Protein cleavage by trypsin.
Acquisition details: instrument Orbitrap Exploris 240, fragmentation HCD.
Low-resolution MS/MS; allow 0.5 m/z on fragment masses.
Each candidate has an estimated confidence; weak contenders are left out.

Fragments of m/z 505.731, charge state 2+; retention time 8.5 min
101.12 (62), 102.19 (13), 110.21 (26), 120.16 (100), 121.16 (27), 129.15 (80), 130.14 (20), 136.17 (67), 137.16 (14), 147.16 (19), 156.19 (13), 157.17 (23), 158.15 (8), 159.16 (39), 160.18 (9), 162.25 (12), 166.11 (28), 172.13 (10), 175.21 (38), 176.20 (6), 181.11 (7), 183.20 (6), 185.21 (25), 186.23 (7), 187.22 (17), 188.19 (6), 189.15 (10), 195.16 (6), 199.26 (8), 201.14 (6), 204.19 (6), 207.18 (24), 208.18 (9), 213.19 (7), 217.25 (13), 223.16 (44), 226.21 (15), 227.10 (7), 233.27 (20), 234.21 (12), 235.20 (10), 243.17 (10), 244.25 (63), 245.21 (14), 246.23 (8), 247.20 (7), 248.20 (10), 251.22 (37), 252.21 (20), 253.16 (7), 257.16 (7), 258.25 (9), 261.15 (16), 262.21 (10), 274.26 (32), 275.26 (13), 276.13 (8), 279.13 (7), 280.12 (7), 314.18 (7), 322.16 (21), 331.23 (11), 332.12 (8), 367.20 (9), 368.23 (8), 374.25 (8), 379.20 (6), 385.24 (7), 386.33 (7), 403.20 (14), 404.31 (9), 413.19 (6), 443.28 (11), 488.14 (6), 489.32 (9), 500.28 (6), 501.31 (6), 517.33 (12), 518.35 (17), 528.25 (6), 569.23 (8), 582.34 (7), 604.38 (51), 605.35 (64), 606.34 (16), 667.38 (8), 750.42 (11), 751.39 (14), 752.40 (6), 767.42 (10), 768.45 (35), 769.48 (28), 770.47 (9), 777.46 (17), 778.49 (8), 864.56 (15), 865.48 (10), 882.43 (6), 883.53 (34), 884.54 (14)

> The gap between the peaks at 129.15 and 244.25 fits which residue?
The spacing comes out at 115.10. That corresponds to aspartate (D), residue mass 115.03.

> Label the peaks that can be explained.
y1+ +R = 175.21; y2+ +V = 274.26; y3+ +E = 403.20; y4+ +N = 517.33; y5+ +S = 604.38; y6+ +Y = 767.42; y7+ +D = 882.43; b2+ +GA = 129.15; b3+ +D = 244.25; y1-H2O+ = 157.17; y2-NH3+ = 257.16; y3-H2O+ = 385.24; y4-NH3+ = 500.28; y6-NH3+ = 750.42; b3-H2O+ = 226.21; a2+ = 101.12; a4+ = 379.20; immonium Y = 136.17

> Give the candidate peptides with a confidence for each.
GADYSNEVR
Confidence in the match: 0.99